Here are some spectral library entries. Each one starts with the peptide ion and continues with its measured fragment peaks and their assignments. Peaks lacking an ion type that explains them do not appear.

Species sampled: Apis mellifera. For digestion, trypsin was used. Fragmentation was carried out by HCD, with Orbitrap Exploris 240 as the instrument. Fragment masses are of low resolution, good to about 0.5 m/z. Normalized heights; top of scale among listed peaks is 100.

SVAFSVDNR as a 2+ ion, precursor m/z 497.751
120.2,54 <imm F>;157.2,5 <y1-H2O>
159.2,100 <a2>;169.2,7 <b2-H2O>
175.2,18 <y1>;187.2,54 <b2>
230.2,5 <a3>;258.2,15 <b3>
272.2,9 <y2-NH3>;289.3,44 <y2>
404.2,8 <y3>;503.3,5 <y4>
590.3,26 <y5>;737.5,17 <y6>
738.3,6 <y6+i>;808.5,34 <y7>
809.5,16 <y7+i>
Assignment confidence: 99%

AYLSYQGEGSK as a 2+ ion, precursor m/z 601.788
129.2,14 <y1-H2O>;136.1,96 <imm Y>
147.1,8 <y1>;207.2,100 <a2>
234.2,5 <y2>;235.2,60 <b2>
291.2,14 <y3>;477.2,17 <y5>
588.3,9 <y6-NH3>;768.5,8 <y7>
855.5,15 <y8>;968.6,6 <y9>
969.6,21 <b9>;970.5,8 <b9+i>
Assignment confidence: 99%

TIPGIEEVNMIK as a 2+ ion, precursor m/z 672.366
129.2,22 <y1-H2O>;147.2,24 <y1>
187.2,100 <a2>;215.2,31 <b2>
243.1,7 <y2-NH3>;260.3,12 <y2>
341.2,11 <a4>;505.3,9 <y4>
722.4,7 <b7-H2O>;862.5,10 <y7>
1032.6,6 <y9>
Assignment confidence: 99%

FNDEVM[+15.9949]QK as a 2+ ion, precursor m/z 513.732
129.2,43 <y1-H2O>;147.2,40 <y1>
234.2,31 <a2>;245.2,100 <b2-NH3>
257.3,37 <y2-H2O>;258.3,78 <y2-NH3>
262.2,63 <b2>;275.3,53 <y2>
377.2,38 <b3>;405.3,18 <y3-NH3>
422.3,88 <y3>;521.3,47 <y4>
587.4,24 <b5-H2O>;650.4,19 <y5>
765.4,27 <y6>;863.5,27 <b7-NH3>
880.5,48 <b7>;881.5,25 <b7+i>
Assignment confidence: 99%

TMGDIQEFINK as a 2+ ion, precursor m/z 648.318
120.1,52 <imm F>;129.2,65 <y1-H2O>
147.2,73 <y1>;205.1,100 <a2>
215.1,17 <b2-H2O>;233.2,38 <b2>
261.3,55 <y2>;272.2,26 <b3-H2O>
374.2,18 <y3>;387.2,20 <b4-H2O>
405.3,27 <b4>;521.3,16 <y4>
650.3,15 <y5>;778.4,23 <y6>
1007.6,36 <a9>;1035.6,32 <b9>
1036.6,20 <b9+i>;1063.7,22 <y9>
1064.7,18 <y9+i>
Assignment confidence: 99%